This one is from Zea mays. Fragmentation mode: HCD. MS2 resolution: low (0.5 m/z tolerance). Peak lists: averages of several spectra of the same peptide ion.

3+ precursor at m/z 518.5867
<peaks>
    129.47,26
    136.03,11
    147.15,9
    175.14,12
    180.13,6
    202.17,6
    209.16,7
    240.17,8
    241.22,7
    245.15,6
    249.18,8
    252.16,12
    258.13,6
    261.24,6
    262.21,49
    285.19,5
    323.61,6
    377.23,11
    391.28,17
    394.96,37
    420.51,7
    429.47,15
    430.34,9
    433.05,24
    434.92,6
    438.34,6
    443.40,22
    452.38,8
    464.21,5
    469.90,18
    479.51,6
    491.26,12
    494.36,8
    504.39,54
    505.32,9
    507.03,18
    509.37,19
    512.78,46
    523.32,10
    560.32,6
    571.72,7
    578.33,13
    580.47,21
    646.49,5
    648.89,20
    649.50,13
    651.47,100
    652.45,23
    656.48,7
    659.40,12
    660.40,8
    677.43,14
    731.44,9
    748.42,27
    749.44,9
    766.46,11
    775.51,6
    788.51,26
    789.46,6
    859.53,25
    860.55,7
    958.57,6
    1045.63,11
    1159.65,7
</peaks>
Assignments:
y1	175.14
y2	262.21
y3	391.28
y4	504.39
y5	651.47
y6	788.51
y6(2+)	394.96
y7	859.53
y8	958.57
y9	1045.63
y9(2+)	523.32
y10	1159.65
y10(2+)	580.47
y11(2+)	648.89
y11(3+)	433.05
b2	258.13
b4	509.37
b7	766.46
b8(2+)	452.38
y2-17	245.15
b2-18	240.17
b3-18	377.23
b4-18	491.26
b5-18	578.33
b6-18	677.43
b7-18	748.42
b8-18(2+)	443.40
prec-18(3+)	512.78
y4+i	505.32
y5+i	652.45
b7-18+i	749.44
y6+i	789.46
y7+i	860.55
Likeliest peptide: EQHNSVAHFLESR
Estimated confidence: 0.99
Alternative assignments: -
Theoretical neutral mass: 1552.7383 Da
Bond coverage: 11 of 12
Residues whose order the peaks leave open: E1-Q2